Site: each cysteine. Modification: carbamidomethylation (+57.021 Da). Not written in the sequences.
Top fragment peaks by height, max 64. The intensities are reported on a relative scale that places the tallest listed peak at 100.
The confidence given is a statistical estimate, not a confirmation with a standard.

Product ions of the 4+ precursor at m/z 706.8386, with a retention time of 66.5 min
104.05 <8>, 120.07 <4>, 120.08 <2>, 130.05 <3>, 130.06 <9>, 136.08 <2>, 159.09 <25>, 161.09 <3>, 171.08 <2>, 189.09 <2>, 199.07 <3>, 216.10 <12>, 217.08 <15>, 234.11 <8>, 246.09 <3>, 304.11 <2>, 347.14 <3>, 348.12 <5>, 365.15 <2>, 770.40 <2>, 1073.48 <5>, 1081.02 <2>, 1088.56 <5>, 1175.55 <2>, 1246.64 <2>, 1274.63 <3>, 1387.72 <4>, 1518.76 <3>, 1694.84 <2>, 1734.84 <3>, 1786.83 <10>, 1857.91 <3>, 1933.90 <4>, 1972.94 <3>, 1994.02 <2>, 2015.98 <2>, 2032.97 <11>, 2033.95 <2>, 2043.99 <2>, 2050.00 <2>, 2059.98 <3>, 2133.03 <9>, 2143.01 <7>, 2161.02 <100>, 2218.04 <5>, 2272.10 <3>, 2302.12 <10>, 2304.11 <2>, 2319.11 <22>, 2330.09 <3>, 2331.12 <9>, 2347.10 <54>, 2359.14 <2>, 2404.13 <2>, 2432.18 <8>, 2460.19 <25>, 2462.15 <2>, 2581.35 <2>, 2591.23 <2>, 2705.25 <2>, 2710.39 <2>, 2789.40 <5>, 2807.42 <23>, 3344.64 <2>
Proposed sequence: TSDYSKYLDSRRAQDFVQWLMNT, probability 99%
Precursor mass error: -1.2 ppm
Explained intensity: 73%
Cleavages seen: 11 of 22
Ions assigned: {"104.05": "imm M", "120.07": "y1", "120.08": "imm F", "136.08": "imm Y", "159.09": "imm W", "161.09": "a2", "171.08": "b2-H2O", "189.09": "b2", "216.10": "y2-H2O", "217.08": "y2-NH3", "234.11": "y2", "246.09": "internal MN", "304.11": "b3", "347.14": "y3-H2O", "348.12": "y3-NH3", "365.15": "y3", "1073.48": "b9", "1081.02": "b18++", "1734.84": "y14-NH3", "1786.83": "b15", "1933.90": "b16", "2032.97": "b17", "2133.03": "a18", "2161.02": "b18", "2319.11": "a19", "2330.09": "b19-NH3", "2347.10": "b19", "2432.18": "a20", "2460.19": "b20", "2591.23": "b21", "2705.25": "b22"}

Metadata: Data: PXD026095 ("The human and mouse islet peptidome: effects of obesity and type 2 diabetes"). The study covers Homo sapiens and Mus musculus. Data were acquired on peptides that had not been treated with a protease. Spectra from Q Exactive.